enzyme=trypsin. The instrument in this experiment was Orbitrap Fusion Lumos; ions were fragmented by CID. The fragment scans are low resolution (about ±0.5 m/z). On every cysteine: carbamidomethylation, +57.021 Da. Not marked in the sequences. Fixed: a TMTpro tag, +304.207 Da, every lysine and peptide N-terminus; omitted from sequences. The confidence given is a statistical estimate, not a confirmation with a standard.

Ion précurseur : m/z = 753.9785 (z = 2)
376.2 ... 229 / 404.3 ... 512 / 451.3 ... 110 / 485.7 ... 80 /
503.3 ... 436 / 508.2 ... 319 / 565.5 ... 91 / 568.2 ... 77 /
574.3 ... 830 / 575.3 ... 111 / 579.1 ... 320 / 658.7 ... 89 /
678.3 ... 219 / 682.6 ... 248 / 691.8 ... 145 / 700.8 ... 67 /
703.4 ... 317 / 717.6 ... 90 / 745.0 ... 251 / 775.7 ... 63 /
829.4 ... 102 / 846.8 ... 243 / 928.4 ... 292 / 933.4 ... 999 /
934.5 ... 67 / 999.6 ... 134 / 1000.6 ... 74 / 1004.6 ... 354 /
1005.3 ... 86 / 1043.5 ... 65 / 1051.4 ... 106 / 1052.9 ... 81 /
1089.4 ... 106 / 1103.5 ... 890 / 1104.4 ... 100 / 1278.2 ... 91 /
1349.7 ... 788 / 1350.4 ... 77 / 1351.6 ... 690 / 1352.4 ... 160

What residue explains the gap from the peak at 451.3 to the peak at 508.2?
The separation is 56.9, consistent with glycine (G) at residue mass 57.0.

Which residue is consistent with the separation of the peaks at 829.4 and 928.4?
Here the gap is 99.0, a match for valine (V) with its residue mass of 99.1.

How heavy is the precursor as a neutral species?
Take the m/z, subtract 1.00728, multiply what remains by 2, and you get 1505.942 Da.

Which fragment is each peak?
ion	m/z
a1	376.2
b1	404.3
y1	451.3
b2	503.3
y2	508.2
b3	574.3
b3 isotope	575.3
y3	579.1
y4	678.3
prec-H2O²⁺	745.0
b6	829.4
b7	928.4
y7	933.4
y7 isotope	934.5
b8	999.6
b8 isotope	1000.6
y8	1004.6
y9	1103.5
y9 isotope	1104.4

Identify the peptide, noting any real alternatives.
VVAPSAVAGK (confidence 0.99)

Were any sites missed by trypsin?
There are none.

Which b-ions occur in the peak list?
b1, b2, b3, b6, b7 and b8.

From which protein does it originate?
NADH dehydrogenase [ubiquinone] 1 beta subcomplex subunit 11, mitochondrial (NDUFB11, Q9NX14), residues 37 to 46.

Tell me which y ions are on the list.
y1, y2, y3, y4, y7, y8 and y9.